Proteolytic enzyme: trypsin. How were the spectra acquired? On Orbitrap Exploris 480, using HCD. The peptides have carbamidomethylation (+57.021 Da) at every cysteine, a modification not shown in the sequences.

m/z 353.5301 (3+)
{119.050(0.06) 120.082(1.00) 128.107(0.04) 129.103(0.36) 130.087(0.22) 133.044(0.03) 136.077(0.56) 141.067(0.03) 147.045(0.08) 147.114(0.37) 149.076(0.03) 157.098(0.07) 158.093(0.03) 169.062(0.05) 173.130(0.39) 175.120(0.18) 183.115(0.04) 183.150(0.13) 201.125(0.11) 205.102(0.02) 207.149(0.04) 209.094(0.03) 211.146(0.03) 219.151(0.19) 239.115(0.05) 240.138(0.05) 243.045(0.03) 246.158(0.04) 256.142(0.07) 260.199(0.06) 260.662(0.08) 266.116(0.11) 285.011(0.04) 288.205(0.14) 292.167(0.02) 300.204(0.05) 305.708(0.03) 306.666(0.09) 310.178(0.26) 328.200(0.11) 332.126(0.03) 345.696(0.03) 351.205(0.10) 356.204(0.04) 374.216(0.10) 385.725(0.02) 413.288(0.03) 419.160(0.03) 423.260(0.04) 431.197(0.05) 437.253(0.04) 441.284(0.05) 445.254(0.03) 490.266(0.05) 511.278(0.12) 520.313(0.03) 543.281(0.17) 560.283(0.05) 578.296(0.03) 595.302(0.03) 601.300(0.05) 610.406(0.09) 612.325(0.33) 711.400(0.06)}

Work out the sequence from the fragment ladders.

Precursor record: m/z 353.5301 | charge 3+ | neutral mass 1057.568 Da.

y ions, from the C-terminus, starting at water plus a proton (19.018):
y1 175.120: +156.102 = R
y2 246.158: +71.038 = A
y3 374.216: +128.058 = Q
y4 511.278: +137.062 = H
y5 612.325: +101.047 = T
y6 711.400: +99.075 = V
Beyond the last y ion, up to the whole peptide (MH+): 347.18 = a gap (residues unknown)

Together the steps give <347.18>VTHQAR, with each open stretch written as its mass.

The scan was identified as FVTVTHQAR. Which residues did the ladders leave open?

FVT accounts for the 347.18 gap (calc. 347.185).
The whole peptide comes to 1057.567 Da, against 1057.568 measured.

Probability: 99%
Matched peaks: immonium F at 120.082, y1-NH3 at 158.093, y1 at 175.120, a2 at 219.151, y2 at 246.158, y4²⁺ at 256.142, y5²⁺ at 306.666, y6²⁺ at 356.204, y3 at 374.216, y4 at 511.278, y5-NH3 at 595.302, y5 at 612.325, y6 at 711.400